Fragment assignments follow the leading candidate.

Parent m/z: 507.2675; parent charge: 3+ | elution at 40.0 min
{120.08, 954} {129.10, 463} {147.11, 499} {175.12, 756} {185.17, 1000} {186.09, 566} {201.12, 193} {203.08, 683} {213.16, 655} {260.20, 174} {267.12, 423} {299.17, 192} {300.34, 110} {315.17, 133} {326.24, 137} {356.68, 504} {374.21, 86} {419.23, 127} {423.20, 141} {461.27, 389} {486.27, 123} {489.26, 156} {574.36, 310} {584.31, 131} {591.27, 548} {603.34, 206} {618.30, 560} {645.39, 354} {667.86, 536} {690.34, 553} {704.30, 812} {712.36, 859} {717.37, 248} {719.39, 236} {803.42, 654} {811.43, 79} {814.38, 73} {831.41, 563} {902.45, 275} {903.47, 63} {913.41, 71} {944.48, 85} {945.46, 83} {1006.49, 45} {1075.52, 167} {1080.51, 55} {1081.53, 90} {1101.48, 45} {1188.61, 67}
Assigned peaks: immonium F = 120.08, b2 = 186.09, y11²⁺ = 667.86, y1 = 147.11, y1-H2O = 129.10, y4 = 461.27, y6 = 645.39, y5 = 574.36, y10²⁺ = 603.34, y2 = 260.20, int(LSN) = 315.17
Leading candidate: GQEQREFALSNLK (high)
Modifications: none
Precursor mass error: +1.1 ppm
Intensity explained: 28%
Cleavages seen: 7 of 12
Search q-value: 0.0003
Organism: Mus musculus
Precursor neutral mass: 1518.781 Da
Residues the ladder does not order: G1-Q2, Q4-F7, S10-N11

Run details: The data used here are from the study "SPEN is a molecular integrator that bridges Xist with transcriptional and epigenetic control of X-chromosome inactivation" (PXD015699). The sample derives from Mus musculus. The sample: material: nuclear extract; extract: GFP-trap immunoprecipitate. Proteins were proteolysed with trypsin. Precursors were fragmented using HCD; instrument: Q Exactive HF-X.